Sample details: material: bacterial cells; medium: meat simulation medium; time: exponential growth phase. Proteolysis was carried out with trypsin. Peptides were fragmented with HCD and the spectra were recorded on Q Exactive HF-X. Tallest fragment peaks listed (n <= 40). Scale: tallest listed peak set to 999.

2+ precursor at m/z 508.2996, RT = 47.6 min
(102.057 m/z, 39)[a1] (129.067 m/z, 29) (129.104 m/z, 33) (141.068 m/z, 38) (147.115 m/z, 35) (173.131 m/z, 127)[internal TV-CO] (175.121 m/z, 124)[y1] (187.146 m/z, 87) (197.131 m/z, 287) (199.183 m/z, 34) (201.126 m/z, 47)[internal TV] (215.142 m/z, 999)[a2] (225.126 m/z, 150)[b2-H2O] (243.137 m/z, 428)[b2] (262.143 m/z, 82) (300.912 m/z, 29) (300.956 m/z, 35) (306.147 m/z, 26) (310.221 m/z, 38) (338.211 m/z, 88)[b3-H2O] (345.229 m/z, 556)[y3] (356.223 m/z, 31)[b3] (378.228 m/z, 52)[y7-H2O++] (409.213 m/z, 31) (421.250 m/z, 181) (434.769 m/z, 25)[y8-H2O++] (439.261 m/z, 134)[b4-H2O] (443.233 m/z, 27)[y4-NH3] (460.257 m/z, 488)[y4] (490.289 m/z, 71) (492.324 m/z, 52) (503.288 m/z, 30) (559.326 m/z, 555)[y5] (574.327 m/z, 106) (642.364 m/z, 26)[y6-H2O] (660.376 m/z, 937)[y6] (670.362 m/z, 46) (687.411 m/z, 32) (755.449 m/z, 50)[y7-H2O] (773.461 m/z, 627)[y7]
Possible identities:
1. ELLTVN[Deamidated]GIR - 0.99
PTMs: deamidation on N6 | Molecular formula: C44H78N12O15 | Error: +13.5 ppm | Explained intensity: 81% | Cleavages seen: 6 of 8 | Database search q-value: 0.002 | From protein: D-alanine--D-alanine ligase (ddl, A0A9Q3SWR8) | Position in protein: 141-149